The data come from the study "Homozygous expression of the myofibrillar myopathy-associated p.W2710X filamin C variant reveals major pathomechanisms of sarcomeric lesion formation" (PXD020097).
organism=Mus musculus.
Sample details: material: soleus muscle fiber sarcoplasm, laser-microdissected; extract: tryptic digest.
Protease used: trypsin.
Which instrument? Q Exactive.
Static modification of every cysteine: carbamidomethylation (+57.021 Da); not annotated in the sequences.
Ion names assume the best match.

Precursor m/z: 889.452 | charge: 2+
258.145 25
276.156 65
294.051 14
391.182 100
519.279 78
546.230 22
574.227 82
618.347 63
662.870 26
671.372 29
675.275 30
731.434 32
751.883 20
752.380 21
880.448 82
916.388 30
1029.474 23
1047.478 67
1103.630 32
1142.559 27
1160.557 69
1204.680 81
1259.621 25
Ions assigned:
  258.145 y2-H2O
  276.156 y2
  391.182 y3
  519.279 y4
  546.230 a5
  574.227 b5
  618.347 y5
  671.372 y12(2+)
  675.275 b6
  731.434 y6
  751.883 b14(2+)
  752.380 b14(2+) iso1
  880.448 precursor-H2O(2+)
  916.388 b9-H2O
  1029.474 b10-H2O
  1047.478 b10
  1103.630 y10
  1142.559 b11-H2O
  1160.557 b11
  1204.680 y11
  1259.621 b12
Assignment: YGTDHTSATLIVKDEK, very high, 99%
Modified residues: none; Chemical formula: C77H124N20O28; Calculated monoisotopic mass: 1776.8894 Da; Intensity explained: 96%; Bonds covered: 8 of 15; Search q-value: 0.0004; Protein match: Titin (Ttn, A2ASS6); Organism: Mus musculus; Observed mass: 1776.889 Da